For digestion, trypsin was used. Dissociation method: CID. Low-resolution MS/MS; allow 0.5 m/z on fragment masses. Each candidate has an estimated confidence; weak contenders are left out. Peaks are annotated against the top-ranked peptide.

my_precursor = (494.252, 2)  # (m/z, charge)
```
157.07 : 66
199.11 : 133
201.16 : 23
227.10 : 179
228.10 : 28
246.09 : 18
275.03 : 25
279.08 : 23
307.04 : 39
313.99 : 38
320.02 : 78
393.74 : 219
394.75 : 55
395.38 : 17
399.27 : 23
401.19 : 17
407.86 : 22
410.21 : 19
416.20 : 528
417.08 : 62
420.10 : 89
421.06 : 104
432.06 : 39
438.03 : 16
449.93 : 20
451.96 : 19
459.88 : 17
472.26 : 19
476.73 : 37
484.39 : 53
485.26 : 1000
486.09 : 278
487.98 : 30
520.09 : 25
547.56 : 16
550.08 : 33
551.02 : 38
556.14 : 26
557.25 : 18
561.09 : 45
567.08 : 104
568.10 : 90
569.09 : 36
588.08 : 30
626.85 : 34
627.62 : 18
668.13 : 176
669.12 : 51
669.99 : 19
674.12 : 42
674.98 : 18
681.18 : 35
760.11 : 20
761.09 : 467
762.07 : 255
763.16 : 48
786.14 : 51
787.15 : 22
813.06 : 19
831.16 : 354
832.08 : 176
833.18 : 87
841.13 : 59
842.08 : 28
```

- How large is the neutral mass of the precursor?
  986.489 Da, i.e. (m/z − 1.00728) × 2.

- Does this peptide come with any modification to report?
  Yes, carbamidomethylation on C7.

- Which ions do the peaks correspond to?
  307.04: y2 +C(cam)K | 420.10: y3 +I | 567.08: y4 +F | 668.13: y5 +T | 831.16: y6 +Y | 416.20: y6 2+ | 157.07: b2 +GV | 320.02: b3 +Y | 421.06: b4 +T | 681.18: b6 +FI | 841.13: b7 +C(cam) | 485.26: precursor-H2O 2+ | 669.12: y5 iso1 | 832.08: y6 iso1 | 842.08: b7 iso1

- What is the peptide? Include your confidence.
  GVYTFIC(cam)K
How sure: 99%

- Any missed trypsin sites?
  No missed cleavages.

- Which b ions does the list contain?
  b2, b3, b4, b6 and b7.